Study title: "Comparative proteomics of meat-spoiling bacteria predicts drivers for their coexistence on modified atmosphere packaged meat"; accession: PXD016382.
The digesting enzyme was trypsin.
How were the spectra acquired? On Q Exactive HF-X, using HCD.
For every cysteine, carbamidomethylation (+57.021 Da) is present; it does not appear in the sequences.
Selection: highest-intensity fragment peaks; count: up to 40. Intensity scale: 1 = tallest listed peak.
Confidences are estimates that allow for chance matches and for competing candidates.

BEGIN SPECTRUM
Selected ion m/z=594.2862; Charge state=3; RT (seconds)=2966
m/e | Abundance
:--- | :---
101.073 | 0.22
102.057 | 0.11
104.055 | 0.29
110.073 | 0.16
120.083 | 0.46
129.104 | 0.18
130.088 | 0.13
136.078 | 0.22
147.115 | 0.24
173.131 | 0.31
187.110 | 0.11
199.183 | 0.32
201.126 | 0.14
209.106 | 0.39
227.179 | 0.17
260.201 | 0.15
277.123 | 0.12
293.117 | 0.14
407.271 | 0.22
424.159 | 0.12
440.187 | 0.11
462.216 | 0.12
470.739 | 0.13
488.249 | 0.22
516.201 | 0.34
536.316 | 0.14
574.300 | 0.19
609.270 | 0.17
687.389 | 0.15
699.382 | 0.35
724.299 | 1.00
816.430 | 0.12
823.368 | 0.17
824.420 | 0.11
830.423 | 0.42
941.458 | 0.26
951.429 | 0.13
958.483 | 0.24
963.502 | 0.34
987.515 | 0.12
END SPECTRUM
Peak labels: y1 +K = 147.115; y2 +L = 260.201; y3 +F = 407.271; y4 +E = 536.316; y5 +Y = 699.382; y6 +M = 830.423; y7 +Q = 958.483; b2 +HA = 209.106; b6 = 609.270; b7 +D = 724.299; b8 +V = 823.368; b9 +Q = 951.429; y1-H2O = 129.104; y1-NH3 = 130.088; y7-NH3 = 941.458; y7-H2O^2+ = 470.739; b5-H2O = 462.216; internal-EF = 277.123; internal-YE = 293.117; internal-MYE = 424.159; internal-YEF = 440.187; internal-PSSED = 516.201; imm Q = 101.073; imm E = 102.057; imm M = 104.055; imm H = 110.073; imm F = 120.083; imm Y = 136.078
Suggested sequence: HAPSSEDVQMYEFLK [99%]
Formula: C79H117N19O26S
Error: +12.9 ppm
Intensity explained: 75%
Source protein: Probable GTP-binding protein EngB (yihA, A0A2R7ZZL0)
Protein positions: 117-131
Organism: Carnobacterium divergens
Neutral mass: 1779.837 Da
Residues the ladder does not order: H1-A2, P3-E6